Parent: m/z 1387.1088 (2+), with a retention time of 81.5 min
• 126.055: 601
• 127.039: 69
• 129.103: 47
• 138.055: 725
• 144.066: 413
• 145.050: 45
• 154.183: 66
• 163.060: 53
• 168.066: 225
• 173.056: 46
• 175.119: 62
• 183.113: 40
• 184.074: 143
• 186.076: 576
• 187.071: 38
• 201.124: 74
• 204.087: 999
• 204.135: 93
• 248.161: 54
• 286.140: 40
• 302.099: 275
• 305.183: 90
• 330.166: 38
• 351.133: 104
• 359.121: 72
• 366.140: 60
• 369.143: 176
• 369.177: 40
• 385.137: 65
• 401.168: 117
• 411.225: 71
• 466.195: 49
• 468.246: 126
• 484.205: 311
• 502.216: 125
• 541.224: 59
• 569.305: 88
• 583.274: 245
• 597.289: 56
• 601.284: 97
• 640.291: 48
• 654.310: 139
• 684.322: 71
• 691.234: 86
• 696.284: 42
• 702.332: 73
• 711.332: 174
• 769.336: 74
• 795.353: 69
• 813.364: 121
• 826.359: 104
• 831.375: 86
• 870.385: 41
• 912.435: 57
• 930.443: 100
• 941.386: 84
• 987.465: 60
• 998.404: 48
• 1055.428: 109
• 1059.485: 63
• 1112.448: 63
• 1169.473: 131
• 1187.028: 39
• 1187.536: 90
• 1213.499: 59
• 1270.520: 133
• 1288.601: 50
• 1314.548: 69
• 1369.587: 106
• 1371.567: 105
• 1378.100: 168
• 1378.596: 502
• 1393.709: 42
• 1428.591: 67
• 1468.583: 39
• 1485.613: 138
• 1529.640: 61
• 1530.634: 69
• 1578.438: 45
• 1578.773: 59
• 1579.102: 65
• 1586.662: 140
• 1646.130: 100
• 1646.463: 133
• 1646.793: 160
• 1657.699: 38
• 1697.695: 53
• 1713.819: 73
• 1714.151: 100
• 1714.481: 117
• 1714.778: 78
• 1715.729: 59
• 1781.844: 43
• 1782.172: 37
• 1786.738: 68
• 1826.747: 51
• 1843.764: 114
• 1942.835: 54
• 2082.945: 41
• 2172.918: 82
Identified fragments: 129.103 = y1-18; 173.056 = b2; 248.161 = y2; 286.140 = int(GEV); 302.099 = b3; 330.166 = int(EVT); 401.168 = b4; 411.225 = y3; 484.205 = b5-18; 502.216 = b5; 583.274 = b6-18; 597.289 = y4; 601.284 = b6; 654.310 = y5; 684.322 = b7-18; 702.332 = b7; 711.332 = y6; 813.364 = b8-18; 826.359 = y7; 831.375 = b8; 912.435 = b9-18; 930.443 = b9; 941.386 = y8; 1055.428 = y9; 1059.485 = b10; 1169.473 = y10; 1187.028 = y21^2; 1187.536 = b11; 1270.520 = y11; 1288.601 = b12; 1371.567 = y12; 1378.100 = parent-18^2; 1378.596 = parent-17^2; 1468.583 = y13-17; 1485.613 = y13; 1586.662 = y14; 1697.695 = y15-17; 1826.747 = y16-17; 1843.764 = y16; 1942.835 = y17; 2172.918 = y19
ID: DGEVTVTEVEQTNTTNNDDGGE(+57.02)YTK (confidence 0.35); else DGEVTVTEVEQTNTTNNDDGGEYTK(+57.02) (confidence 0.30)
Same sequence; the site is what is uncertain.
Neutral mass: 2772.203 Da

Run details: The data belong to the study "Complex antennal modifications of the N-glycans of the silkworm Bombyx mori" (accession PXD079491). The sample derives from Bombyx mori. The study characterises the N-glycome and N-glycoproteome of the silkworm Bombyx mori larvae and pupae, including virus-susceptible and virus-resistant strains, and finds glucuronylated and phosphorylcholine-modified glycans. The deposited run is a HILIC-enriched tryptic glycopeptide sample used to identify which proteins carry these glycans. Experimental condition: extract: HILIC glycopeptide enrichment, trypsin in-solution digest. The protease used was trypsin. The peptide ions were fragmented by HCD; the mass spectrometer was Q Exactive HF.